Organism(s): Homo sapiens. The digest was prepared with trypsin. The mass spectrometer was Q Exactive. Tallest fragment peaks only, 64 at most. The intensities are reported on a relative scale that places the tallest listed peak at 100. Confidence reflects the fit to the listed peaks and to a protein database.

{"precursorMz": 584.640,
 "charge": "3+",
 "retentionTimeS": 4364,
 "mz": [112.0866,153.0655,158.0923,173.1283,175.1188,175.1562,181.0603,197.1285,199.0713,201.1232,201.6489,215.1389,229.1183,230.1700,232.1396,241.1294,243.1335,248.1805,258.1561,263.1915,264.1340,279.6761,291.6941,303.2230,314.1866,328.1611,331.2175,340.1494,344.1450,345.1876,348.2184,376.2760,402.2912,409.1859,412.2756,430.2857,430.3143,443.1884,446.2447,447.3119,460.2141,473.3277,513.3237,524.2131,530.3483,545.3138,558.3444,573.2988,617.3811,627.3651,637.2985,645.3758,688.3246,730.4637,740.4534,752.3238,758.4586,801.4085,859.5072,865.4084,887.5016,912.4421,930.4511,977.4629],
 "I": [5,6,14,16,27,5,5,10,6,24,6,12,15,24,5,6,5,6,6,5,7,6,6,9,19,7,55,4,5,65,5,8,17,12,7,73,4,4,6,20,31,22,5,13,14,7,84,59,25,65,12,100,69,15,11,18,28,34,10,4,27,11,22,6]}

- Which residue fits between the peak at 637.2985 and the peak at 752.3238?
  With a residue mass of 115.0269, aspartate (D) matches the gap of 115.0253.

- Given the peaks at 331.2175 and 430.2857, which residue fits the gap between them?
  The difference is 99.0682, which corresponds to valine (V), residue mass 99.0684.

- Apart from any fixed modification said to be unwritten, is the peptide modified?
  Yes; a TMT 6/10/11-plex tag on the N-terminus and oxidation on M12.

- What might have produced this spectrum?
  1. [TMT6plex]-TVQSLEIDLDSM[Oxidation]R (99%)

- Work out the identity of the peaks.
  112.09 R-NH3 immonium, 153.07 y2-NH3++, 158.09 y1-NH3+, 173.13 internal SL-CO, 175.12 y1+, 201.12 internal SL, 215.14 internal LE-CO, 229.12 internal ID, 230.17 intact tag, 243.13 internal LE, 258.16 y2-CH4SO+, 303.22 a1+, 331.22 b1+, 344.15 internal DLD, 345.19 y3-CH4SO+, 402.29 a2+, 409.19 y3+, 412.28 b2-H2O+, 430.29 b2+, 460.21 y4-CH4SO+, 524.21 y4+, 530.35 a3+, 558.34 b3+, 573.30 y5-CH4SO+, 617.38 a4+, 627.37 b4-H2O+, 637.30 y5+, 645.38 b4+, 688.32 y6-CH4SO+, 730.46 a5+, 740.45 b5-H2O+, 752.32 y6+, 758.46 b5+, 801.41 y7-CH4SO+, 859.51 a6+, 865.41 y7+, 887.50 b6+, 930.45 y8-CH4SO+